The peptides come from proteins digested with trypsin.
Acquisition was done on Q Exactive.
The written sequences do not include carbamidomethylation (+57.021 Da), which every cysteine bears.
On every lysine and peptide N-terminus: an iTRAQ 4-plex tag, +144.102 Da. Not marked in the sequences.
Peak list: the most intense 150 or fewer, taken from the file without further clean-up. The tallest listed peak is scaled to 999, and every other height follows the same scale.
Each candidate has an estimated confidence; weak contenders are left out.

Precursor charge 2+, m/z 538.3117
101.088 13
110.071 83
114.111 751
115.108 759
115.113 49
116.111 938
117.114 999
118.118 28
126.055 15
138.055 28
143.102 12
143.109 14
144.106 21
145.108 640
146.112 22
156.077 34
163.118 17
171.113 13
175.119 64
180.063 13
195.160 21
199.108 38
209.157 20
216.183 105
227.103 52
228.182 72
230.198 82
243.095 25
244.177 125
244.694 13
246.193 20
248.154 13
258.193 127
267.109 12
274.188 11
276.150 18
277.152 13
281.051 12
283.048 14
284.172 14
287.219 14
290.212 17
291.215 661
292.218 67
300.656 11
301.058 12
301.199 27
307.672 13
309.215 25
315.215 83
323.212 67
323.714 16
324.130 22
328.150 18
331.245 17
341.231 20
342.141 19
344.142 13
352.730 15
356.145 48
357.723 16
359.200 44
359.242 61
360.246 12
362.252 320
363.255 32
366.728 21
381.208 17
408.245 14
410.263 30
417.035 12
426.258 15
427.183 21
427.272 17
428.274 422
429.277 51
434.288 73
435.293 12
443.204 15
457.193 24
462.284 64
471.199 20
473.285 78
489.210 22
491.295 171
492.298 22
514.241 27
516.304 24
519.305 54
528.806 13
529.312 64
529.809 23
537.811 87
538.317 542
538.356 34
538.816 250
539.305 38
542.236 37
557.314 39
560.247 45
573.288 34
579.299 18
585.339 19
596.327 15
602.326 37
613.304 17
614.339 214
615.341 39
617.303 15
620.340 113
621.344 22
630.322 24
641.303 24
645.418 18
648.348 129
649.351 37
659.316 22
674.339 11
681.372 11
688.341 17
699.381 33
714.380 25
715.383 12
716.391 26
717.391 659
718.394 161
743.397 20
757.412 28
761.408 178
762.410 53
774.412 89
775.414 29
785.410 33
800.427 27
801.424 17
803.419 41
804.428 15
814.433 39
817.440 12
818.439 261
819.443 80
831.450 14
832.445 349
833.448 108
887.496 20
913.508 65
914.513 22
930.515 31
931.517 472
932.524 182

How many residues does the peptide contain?
Residues: 7.

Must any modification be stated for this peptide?
No, none.

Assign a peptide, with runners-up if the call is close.
VAFGEHK
Est. probability: 0.99
Alternative assignments: none

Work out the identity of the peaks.
117.11  reporter
116.11  reporter
115.11  reporter
114.11  reporter
291.22  y1
145.11  cleaved tag
428.27  y2
832.45  y6
614.34  y4
761.41  y5
648.35  b5
244.18  b1
833.45  y6 isotope
216.18  a1
110.07  imm. H
315.22  b2
434.29  a3
292.22  y1 isotope
462.28  b3
519.31  b4
762.41  y5 isotope
429.28  y2 isotope
115.11  reporter
814.43  y6-H2O
557.31  y3
615.34  y4 isotope
539.31  y3-H2O
649.35  b5 isotope
785.41  b6
410.26  y2-H2O
118.12  reporter isotope
757.41  a6
146.11  cleaved tag isotope
324.13  internal GEH
743.40  y5-H2O
471.20  internal FGEH
381.21  y5++
596.33  y4-H2O
287.22  a2
307.67  y4++
435.29  a3 isotope
274.19  y1-NH3

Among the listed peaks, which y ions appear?
y1, y2, y3, y4, y5 and y6.